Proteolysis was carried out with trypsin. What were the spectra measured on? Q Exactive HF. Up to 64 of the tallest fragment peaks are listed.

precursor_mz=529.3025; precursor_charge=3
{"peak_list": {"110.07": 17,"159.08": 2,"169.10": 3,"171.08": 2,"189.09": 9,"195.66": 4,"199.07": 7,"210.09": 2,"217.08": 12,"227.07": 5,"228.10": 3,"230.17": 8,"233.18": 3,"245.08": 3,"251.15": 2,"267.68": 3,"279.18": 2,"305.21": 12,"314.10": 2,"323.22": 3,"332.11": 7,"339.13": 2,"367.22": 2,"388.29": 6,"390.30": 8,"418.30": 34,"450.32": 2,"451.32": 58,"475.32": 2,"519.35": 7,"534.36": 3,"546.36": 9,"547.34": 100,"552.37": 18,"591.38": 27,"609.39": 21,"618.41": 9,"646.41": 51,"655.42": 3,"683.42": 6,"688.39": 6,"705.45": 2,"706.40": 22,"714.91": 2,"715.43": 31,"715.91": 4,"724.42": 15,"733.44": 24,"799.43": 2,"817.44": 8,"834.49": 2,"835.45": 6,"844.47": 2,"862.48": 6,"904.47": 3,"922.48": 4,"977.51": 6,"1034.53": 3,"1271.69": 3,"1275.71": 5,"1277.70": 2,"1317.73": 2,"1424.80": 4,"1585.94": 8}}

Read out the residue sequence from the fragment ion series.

The precursor, m/z 529.3025 with charge state 3+, has neutral mass 1584.886 Da.

y series (read from the C-terminus; start 19.018, water plus a proton):
y1 451.32: +432.30 = K(+304.21)
y2 552.37: +101.05 = T
y3 609.39: +57.02 = G
y4 724.42: +115.03 = D
Remainder from the last y ion to MH+: 861.47 = a gap that this step does not resolve

Start at 1.007 (a proton) and follow the b series from the N-terminus:
b1 418.30: +417.29 = L/I with the terminal +304.21
b2 547.34: +129.04 = E
b3 646.41: +99.07 = V
b4 733.44: +87.03 = S
b5 862.48: +129.04 = E
b6 977.51: +115.03 = D
b7 1034.53: +57.02 = G
Gap from the last b ion to MH+ - H2O: 533.35 = tentatively K(+304.21) + T, order unknown

The peptide that matches is (tmtpro)-IEVSEDGTK(tmtpro), with a calculated mass of 1584.886 Da. Caveat: nothing in these steps tells L from I.

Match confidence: 99%
Peak assignments: 451.32 = y1, 552.37 = y2, 609.39 = y3, 724.42 = y4, 418.30 = b1, 547.34 = b2, 646.41 = b3, 733.44 = b4, 862.48 = b5, 977.51 = b6, 1034.53 = b7, 534.36 = y2-H2O, 267.68 = y2-H2O^2+, 591.38 = y3-H2O, 706.40 = y4-H2O, 835.45 = y5-H2O, 922.48 = y6-H2O, 715.43 = b4-H2O, 844.47 = b5-H2O, 390.30 = a1, 519.35 = a2, 618.41 = a3, 705.45 = a4, 834.49 = a5, 159.08 = GT internal, 189.09 = SE-CO internal, 199.07 = SE-H2O internal, 217.08 = SE internal, 227.07 = ED-H2O internal, 245.08 = ED internal, 314.10 = SED-H2O internal, 332.11 = SED internal, 305.21 = whole tag